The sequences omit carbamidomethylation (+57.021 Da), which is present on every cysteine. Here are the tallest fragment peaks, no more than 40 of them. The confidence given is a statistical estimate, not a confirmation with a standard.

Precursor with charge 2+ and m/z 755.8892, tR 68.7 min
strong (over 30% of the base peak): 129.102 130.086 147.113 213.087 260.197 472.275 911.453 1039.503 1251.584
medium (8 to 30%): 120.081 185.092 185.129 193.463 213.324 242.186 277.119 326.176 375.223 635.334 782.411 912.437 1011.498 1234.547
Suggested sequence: RMFTVFEQPDLK [almost certain]
Modifications: none
Calculated monoisotopic mass: 1509.7650 Da
Precursor error: -0.8 ppm
Cleavages seen: 6 of 11
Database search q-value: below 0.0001
Precursor neutral mass: 1509.764 Da
Assignments: y2 = 260.197, y1 = 147.113, y1-H2O = 129.102, b10 = 1251.584, b7 = 911.453, int(PD) = 213.087, y1-NH3 = 130.086, y4 = 472.275, b8 = 1039.503, b5 = 635.334, imm. F = 120.081, int(FE) = 277.119, int(PD-CO) = 185.092, b10-NH3 = 1234.547, y3 = 375.223, y2-H2O = 242.186

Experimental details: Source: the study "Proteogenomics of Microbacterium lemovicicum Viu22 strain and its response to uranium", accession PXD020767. The material is from Microbacterium sp. LEw-1055. Sample details: strain: Viu22. Cleavage enzyme: trypsin. Run on Q Exactive HF.